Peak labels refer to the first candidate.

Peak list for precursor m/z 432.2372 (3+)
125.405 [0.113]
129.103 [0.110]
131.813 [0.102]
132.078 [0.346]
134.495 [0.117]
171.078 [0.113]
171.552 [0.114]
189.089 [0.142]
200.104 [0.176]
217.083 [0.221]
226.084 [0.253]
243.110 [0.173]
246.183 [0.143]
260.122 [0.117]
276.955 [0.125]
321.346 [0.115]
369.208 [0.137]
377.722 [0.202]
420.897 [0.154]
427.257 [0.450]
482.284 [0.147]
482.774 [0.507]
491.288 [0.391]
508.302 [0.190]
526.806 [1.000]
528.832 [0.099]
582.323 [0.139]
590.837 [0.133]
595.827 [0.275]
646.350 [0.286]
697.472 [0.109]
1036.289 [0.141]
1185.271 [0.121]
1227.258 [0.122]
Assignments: y6 2+ = 377.72 | y7 2+ = 427.26 | y8 2+ = 491.29 | y9 2+ = 526.81 | y10 2+ = 590.84 | b2 = 243.11 | y4-NH3 = 508.30 | y6-NH3 2+ = 369.21 | y8-H2O 2+ = 482.28 | y8-NH3 2+ = 482.77 | y10-NH3 2+ = 582.32 | b2-NH3 = 226.08 | internal-QA = 200.10
Ranking:
#1 NQAQVQTPRPR, 0.99
Monoisotopic mass: 1293.6902 Da | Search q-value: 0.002 | Measured neutral mass: 1293.690 Da | Residues the ladder does not order: Q6-R11

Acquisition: Organism: Trichoplusia ni. Recorded for this sample: strain: High Five cells; material: purified recombinant human UBR4/KCMF1/CALM1 complex with copurified insect proteins; extract: HisTrap affinity and size-exclusion purification. Protease used: trypsin. Instrument: Orbitrap Exploris 480; fragmentation: HCD.